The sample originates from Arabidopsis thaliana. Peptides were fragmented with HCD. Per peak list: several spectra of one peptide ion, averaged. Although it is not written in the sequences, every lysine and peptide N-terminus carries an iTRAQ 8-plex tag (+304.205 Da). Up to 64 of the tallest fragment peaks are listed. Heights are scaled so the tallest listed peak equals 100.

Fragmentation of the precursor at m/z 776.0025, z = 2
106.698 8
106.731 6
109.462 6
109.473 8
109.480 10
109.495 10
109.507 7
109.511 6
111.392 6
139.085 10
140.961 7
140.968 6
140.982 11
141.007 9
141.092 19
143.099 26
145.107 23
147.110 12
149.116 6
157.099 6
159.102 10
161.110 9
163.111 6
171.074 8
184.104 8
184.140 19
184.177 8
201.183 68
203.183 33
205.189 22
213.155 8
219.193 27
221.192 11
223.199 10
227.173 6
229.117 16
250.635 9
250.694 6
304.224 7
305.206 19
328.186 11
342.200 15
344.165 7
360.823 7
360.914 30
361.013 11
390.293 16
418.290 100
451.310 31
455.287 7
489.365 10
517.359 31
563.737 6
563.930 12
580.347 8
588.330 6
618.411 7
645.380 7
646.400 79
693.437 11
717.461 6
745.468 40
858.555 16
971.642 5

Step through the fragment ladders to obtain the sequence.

Precursor record: m/z 776.0025 | charge 2+ | neutral mass 1549.990 Da.

y series read C-terminus first; origin at water plus a proton (19.018):
y1 451.310: +432.292 = K(+304.21)
y2 580.347: +129.037 = E
y3 693.437: +113.090 = L/I
The last y ion falls 857.56 short of MH+, which corresponds to a stretch of undetermined residues

Here is the b series, read from the N-terminus and starting from a proton (1.007):
b1 418.290: +417.283 = L/I with the terminal +304.21
b2 517.359: +99.069 = V
b3 646.400: +129.041 = E
b4 745.468: +99.068 = V
b5 858.555: +113.087 = L/I
b6 971.642: +113.087 = L/I
Last b ion to whole peptide (MH+, less water): 561.35 = a mass that would fit E + K(+304.21)

Assigned peptide LVEVLLEK, theoretical mass 1549.990 Da. Caveat: nothing in these steps tells L from I.

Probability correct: 99%
Identified fragments:
mz,ion
418.290,b(1)
646.400,b(3)
745.468,b(4)
451.310,y(1)
517.359,b(2)
305.206,tag ion
858.555,b(5)
390.293,a(1)
342.200,EVL internal
693.437,y(3)
328.186,VEV internal
489.365,a(2)
580.347,y(2)
455.287,EVLL internal
618.411,a(3)
971.642,b(6)